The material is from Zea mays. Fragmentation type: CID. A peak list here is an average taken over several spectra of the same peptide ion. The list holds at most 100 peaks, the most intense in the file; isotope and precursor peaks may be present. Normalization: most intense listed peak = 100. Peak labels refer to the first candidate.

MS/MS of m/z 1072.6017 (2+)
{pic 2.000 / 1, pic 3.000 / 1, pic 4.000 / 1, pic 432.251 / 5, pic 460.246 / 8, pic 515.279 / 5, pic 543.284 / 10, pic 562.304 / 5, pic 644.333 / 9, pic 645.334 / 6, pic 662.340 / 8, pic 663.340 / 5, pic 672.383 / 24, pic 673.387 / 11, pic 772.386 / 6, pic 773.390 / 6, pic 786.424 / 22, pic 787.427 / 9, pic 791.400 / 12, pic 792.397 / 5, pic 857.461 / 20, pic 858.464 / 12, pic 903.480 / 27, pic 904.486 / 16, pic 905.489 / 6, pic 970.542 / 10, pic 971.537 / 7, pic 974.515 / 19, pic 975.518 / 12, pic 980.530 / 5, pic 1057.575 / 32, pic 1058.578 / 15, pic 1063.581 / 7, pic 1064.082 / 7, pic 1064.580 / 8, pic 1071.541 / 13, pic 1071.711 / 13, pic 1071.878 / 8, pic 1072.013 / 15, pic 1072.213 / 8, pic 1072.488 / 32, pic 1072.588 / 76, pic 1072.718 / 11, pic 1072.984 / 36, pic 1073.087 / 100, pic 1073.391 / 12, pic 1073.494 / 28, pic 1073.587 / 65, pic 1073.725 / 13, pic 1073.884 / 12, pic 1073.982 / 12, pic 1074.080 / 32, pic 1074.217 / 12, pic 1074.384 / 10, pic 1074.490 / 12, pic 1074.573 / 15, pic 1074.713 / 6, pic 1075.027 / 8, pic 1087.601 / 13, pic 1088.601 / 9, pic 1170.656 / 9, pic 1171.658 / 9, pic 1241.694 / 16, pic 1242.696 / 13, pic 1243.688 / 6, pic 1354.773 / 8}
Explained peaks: y6 672.383 | y7 +N 786.424 | y8 +A 857.461 | y9 +I 970.542 | y10 +S 1057.575 | y11 +I 1170.656 | y12 +A 1241.694 | y13 +I 1354.773 | y20^2+ 980.530 | b5 460.246 | b7 +TT 662.340 | b10 +GAI 903.480 | b11 +A 974.515 | b12 +I 1087.601 | b6-H2O 543.284 | b7-H2O 644.333 | b9-H2O 772.386 | a5 432.251 | precursor-H2O^2+ 1063.581 | precursor^2+ 1072.588 | b7-H2O isotope 645.334 | b7 isotope 663.340 | y6 isotope 673.387 | b9-H2O isotope 773.390 | y7 isotope 787.427 | y8 isotope 858.464 | b10 isotope 904.486 | b10 2nd isotope 905.489 | y9 isotope 971.537 | b11 isotope 975.518 | y10 isotope 1058.578 | precursor-H2O^2+ isotope 1064.082 | precursor-H2O^2+ 2nd isotope 1064.580 | precursor^2+ isotope 1073.087 | precursor^2+ 2nd isotope 1073.587 | b12 isotope 1088.601 | y11 isotope 1171.658 | y12 isotope 1242.696 | y12 2nd isotope 1243.688
Sequence: IAAGFTTGAIAISIANPTDLVK
Posterior probability: 0.99
Modified residues: none | Molecular formula: C97H162N24O30 | Calculated mass: 2143.1889 Da | Intensity explained: 66%